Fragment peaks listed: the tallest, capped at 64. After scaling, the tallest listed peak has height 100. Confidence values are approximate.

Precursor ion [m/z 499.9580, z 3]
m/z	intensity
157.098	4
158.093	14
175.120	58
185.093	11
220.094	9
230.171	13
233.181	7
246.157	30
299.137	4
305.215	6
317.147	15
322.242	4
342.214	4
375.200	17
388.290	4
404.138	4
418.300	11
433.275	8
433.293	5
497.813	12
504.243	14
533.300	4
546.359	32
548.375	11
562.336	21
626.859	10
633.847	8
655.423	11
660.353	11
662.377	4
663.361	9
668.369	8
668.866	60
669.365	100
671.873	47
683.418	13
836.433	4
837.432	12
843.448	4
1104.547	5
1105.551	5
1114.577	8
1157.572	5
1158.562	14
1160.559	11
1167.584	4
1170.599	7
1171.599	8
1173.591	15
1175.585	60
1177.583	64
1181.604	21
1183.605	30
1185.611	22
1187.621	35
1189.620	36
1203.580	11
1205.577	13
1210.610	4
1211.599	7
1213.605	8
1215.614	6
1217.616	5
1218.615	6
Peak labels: [(158.093, "y1-NH3"), (175.120, "y1"), (246.157, "y2"), (305.215, "intact tag"), (317.147, "y5++"), (375.200, "y3"), (433.275, "b1"), (433.293, "b2++"), (497.813, "b3++"), (504.243, "y4"), (533.300, "y6++"), (562.336, "b4++"), (626.859, "b5++"), (662.377, "b6++")]
Ranking:
1) [+304.2071]-QK[+304.2071]EEEAR [likely]
2) [+304.2071]-QK[+304.2071]EEAER [unlikely]

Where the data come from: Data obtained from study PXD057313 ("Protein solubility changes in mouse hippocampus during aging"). The sample originates from Mus musculus. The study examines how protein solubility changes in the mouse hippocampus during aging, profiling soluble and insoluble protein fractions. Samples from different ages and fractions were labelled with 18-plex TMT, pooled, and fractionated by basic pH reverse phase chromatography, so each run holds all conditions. Conditions of this sample: run type: fraction series; material: hippocampus; fraction: 34. Digest: trypsin. Fragment spectra were generated by HCD and measured on Orbitrap Exploris 480.